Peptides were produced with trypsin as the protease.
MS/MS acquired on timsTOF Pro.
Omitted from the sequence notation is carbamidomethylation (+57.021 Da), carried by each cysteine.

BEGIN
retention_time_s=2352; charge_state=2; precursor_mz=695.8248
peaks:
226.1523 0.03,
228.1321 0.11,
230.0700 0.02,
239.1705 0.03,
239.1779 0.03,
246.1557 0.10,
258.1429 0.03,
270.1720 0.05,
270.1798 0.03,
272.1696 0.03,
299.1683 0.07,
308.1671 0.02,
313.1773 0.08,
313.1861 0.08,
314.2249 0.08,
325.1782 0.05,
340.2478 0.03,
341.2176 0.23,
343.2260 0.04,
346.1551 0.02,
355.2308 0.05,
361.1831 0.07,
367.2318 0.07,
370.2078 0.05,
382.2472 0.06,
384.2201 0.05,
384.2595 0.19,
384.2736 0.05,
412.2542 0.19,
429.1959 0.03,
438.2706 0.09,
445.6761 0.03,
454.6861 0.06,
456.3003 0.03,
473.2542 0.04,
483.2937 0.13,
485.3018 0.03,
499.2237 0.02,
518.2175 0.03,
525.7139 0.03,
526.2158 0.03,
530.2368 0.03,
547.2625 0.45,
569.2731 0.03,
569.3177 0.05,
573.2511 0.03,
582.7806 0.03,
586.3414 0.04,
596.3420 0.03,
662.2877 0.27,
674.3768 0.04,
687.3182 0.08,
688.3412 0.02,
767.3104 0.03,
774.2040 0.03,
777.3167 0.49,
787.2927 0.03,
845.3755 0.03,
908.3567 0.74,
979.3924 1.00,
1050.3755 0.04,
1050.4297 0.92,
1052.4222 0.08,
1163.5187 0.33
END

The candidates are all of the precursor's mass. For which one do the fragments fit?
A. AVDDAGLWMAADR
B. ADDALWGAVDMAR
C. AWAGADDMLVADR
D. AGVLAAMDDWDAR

Answer: D
The b and y ion matches total 1 for A, 1 for B, 1 for C and 15 for D.

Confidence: firm
Annotated peaks: {"228.1321": "b3", "246.1557": "y2", "270.1798": "internal GVL", "341.2176": "b4", "355.2308": "internal VLAA", "361.1831": "y3", "384.2595": "a5", "412.2542": "b5", "445.6761": "y7-H2O(2+)", "454.6861": "y7(2+)", "483.2937": "b6", "525.7139": "y9(2+)", "526.2158": "y9(2+) isotope", "530.2368": "y4-NH3", "547.2625": "y4", "573.2511": "y10-H2O(2+)", "662.2877": "y5", "687.3182": "precursor-NH3(2+)", "777.3167": "y6", "908.3567": "y7", "979.3924": "y8", "1050.4297": "y9", "1163.5187": "y10"}